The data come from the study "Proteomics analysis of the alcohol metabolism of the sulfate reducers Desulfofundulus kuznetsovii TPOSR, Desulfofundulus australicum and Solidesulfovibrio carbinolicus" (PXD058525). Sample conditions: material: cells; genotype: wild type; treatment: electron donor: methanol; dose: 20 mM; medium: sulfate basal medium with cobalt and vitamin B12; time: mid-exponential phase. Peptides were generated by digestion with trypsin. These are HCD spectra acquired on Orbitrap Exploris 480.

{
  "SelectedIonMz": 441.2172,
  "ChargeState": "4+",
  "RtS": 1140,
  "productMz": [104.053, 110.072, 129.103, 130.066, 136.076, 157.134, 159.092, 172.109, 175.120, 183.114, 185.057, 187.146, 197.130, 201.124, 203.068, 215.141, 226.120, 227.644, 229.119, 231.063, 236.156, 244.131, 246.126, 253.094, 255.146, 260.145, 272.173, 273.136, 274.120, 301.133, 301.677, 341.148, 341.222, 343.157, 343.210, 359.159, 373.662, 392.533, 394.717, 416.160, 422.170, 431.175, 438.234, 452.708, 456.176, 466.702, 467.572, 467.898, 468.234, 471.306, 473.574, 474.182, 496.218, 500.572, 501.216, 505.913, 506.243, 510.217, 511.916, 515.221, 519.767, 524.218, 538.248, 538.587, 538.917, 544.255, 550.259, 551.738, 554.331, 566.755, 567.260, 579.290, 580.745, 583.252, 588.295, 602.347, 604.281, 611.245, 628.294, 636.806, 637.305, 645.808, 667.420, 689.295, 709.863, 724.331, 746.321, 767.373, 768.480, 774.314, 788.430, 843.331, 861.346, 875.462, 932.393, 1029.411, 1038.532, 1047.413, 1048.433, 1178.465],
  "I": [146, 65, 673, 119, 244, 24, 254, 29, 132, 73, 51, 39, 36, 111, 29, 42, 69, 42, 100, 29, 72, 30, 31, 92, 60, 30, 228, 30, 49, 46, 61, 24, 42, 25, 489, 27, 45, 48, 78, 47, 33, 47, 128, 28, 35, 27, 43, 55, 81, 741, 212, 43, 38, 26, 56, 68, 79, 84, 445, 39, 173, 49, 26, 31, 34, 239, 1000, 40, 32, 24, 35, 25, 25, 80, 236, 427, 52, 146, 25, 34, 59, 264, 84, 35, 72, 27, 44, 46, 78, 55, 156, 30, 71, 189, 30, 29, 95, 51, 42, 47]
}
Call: LDDKDHYSWMKAPR [near certain, 99%]
Elemental formula: C78H116N22O23S
Error: +5.2 ppm
Bonds covered: 13 of 13
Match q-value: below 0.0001
Source protein: Periplasmic [NiFe] hydrogenase large subunit (C3Y92_13770, A0A4V0YR16)
Residues: 362-375
Order not shown by the fragments: none
Fragment ions:
* 175.12 = y1 +R
* 272.17 = y2 +P
* 343.21 = y3 +A
* 172.11 = y3^2
* 471.31 = y4 +K
* 236.16 = y4^2
* 602.35 = y5 +M
* 301.68 = y5^2
* 788.43 = y6 +W
* 394.72 = y6^2
* 875.46 = y7 +S
* 438.23 = y7^2
* 1038.53 = y8 +Y
* 519.77 = y8^2
* 588.30 = y9^2 +H
* 392.53 = y9^3
* 645.81 = y10^2 +D
* 709.86 = y11^2 +K
* 473.57 = y11^3
* 767.37 = y12^2 +D
* 511.92 = y12^3
* 550.26 = y13^3 +D
* 229.12 = b2 +LD
* 724.33 = b6
* 255.15 = y2-NH3
* 227.64 = y4-NH3^2
* 579.29 = y9-H2O^2
* 636.81 = y10-H2O^2
* 201.12 = a2
* 203.07 = internal DD-CO
* 231.06 = internal DD
* 244.13 = internal DK
* 246.13 = internal SW-CO
* 253.09 = internal DH
* 260.15 = internal MK
* 273.14 = internal HY-CO
* 274.12 = internal SW
* 301.13 = internal HY
* 359.16 = internal DDK
* 416.16 = internal DHY
* 474.18 = internal DDKD
* 496.22 = internal DKDH
* 544.26 = internal KDHY
* 104.05 = M immonium
* 110.07 = H immonium
* 136.08 = Y immonium
* 159.09 = W immonium